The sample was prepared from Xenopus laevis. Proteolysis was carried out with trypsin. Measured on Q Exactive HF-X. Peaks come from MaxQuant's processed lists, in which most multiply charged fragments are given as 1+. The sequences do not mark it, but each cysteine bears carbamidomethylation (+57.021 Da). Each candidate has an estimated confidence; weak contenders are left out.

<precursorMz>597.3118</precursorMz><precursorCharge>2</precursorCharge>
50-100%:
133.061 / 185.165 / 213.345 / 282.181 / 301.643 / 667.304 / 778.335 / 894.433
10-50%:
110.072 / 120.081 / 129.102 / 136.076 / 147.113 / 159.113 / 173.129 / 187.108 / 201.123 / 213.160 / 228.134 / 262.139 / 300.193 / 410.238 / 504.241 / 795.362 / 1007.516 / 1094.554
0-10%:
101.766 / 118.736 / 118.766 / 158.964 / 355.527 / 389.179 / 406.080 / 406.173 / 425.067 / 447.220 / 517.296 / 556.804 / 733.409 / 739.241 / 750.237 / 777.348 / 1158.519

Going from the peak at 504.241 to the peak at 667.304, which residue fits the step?
The peaks are 163.063 apart, matching tyrosine (Y) with residue mass 163.063.

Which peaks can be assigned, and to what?
y1 +K at 147.113; y2 +D at 262.139; y4 +GQ at 447.220; y5 +G at 504.241; y6 +Y at 667.304; y7 +Q at 795.362; y8 +V at 894.433; y9 +L at 1007.516; y10 +S at 1094.554; b2 +VS at 187.108; b3 +L at 300.193; y1-H2O at 129.102; y7-H2O at 777.348; y7-NH3 at 778.335; y7-H2O²⁺ at 389.179; b3-H2O at 282.181; a2 at 159.113; int SL-CO at 173.129; int LV-CO at 185.165; int SL at 201.123; int LV at 213.160; int VQ at 228.134; int QYGG at 406.173; imm Y at 136.076

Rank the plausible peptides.
VSLVQYGGQDK
Confidence in the match: 0.99

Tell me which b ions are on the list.
b2 and b3.